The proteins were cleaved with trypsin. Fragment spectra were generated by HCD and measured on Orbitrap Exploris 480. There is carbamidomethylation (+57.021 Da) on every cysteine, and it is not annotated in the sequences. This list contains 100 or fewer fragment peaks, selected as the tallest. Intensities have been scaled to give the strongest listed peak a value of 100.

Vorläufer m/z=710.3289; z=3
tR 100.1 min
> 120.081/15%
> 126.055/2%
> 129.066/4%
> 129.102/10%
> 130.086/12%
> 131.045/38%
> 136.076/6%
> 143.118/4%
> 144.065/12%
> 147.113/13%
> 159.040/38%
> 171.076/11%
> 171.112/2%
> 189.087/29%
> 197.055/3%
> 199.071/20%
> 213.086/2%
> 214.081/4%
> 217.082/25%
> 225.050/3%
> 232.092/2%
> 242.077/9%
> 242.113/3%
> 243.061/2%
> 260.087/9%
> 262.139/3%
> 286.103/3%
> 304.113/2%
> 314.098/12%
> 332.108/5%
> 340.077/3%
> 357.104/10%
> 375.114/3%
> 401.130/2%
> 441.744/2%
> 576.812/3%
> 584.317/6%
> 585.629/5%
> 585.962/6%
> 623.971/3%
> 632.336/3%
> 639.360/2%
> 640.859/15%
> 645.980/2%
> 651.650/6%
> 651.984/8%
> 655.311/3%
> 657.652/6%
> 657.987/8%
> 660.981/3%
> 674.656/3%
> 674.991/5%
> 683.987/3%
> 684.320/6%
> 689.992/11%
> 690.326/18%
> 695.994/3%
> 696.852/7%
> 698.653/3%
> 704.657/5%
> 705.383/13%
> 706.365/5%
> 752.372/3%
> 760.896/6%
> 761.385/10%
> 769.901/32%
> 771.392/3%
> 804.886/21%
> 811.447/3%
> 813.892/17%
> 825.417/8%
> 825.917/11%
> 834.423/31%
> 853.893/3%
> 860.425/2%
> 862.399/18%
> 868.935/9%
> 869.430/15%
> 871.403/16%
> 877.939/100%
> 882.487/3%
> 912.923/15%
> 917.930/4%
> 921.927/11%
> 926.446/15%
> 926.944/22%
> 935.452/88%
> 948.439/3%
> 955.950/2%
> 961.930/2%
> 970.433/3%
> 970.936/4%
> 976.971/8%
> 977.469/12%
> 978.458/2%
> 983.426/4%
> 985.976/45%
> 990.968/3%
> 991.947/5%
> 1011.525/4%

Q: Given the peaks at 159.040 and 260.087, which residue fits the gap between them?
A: The peaks are 101.047 apart, matching threonine (T) with residue mass 101.048.

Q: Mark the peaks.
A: 147.113 (y1+), 262.139 (y2+), 811.447 (y6+), 882.487 (y7+), 441.744 (y7++), 1011.525 (y8+), 584.317 (y9++), 640.859 (y10++), 705.383 (y11++), 769.901 (y12++), 834.423 (y13++), 877.939 (y14++), 585.629 (y14+++), 935.452 (y15++), 623.971 (y15+++), 985.976 (y16++), 657.652 (y16+++), 159.040 (b1+), 260.087 (b2+), 375.114 (b3+), 991.947 (b16++), 129.102 (y1-H2O+), 130.086 (y1-NH3+), 760.896 (y12-H2O++), 761.385 (y12-NH3++), 825.417 (y13-H2O++), 825.917 (y13-NH3++), 868.935 (y14-H2O++), 869.430 (y14-NH3++), 926.446 (y15-H2O++), 926.944 (y15-NH3++), 976.971 (y16-H2O++), 977.469 (y16-NH3++), 242.077 (b2-H2O+), 357.104 (b3-H2O+), 983.426 (b16-NH3++), 131.045 (a1+), 232.092 (a2+), 704.657 (prec-NH3+++), 189.087 (int TD-CO), 199.071 (int TD-H2O), 217.082 (int TD), 286.103 (int TDS-H2O), 304.113 (int TDS), 314.098 (int DSE-H2O), 332.108 (int DSE), 120.081 (F immonium), 585.962 (y14+++ isotope), 657.987 (y16+++ isotope)

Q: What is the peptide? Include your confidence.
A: (carb)-DTDSEEEIREAFRVFDK (0.90)